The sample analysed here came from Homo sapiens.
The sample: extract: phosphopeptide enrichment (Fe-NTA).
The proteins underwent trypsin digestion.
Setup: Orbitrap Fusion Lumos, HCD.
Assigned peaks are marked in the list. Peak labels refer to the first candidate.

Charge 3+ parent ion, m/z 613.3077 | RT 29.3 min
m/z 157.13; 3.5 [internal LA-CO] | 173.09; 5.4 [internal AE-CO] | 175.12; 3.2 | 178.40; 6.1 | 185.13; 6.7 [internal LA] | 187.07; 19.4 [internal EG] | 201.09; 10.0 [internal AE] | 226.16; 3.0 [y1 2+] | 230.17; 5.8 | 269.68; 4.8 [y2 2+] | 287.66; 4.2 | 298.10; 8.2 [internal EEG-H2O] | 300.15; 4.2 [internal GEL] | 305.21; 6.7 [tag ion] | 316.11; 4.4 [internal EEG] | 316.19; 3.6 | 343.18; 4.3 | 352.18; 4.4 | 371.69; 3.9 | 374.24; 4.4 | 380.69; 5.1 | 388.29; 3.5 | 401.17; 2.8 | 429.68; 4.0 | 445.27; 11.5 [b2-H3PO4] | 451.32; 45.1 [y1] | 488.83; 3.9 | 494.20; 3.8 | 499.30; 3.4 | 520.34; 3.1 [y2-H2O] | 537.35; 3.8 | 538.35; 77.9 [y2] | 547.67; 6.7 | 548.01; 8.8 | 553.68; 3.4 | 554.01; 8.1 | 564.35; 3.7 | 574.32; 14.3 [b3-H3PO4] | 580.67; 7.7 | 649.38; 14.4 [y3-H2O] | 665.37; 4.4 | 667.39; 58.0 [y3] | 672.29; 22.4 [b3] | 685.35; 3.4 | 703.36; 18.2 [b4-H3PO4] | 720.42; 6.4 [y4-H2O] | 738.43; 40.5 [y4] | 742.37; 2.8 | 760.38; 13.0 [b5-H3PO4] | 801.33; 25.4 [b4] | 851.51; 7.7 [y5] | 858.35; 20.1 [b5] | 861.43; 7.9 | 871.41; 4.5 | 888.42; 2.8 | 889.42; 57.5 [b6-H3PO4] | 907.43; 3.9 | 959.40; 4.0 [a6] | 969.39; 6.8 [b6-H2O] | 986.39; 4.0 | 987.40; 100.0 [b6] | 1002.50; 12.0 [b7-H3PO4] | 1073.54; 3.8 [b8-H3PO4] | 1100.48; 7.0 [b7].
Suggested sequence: (+304.21)-S(+79.97)AEEGELAESK(+304.21)
Confidence: 99%
Modified residues: a TMTpro tag on the N-terminus, phosphorylation on S1 and a TMTpro tag on K11
Matched intensity: 82%
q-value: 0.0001
Protein match: 182 kDa tankyrase-1-binding protein (TNKS1BP1, Q9C0C2)
Order not shown by the fragments: S1-E3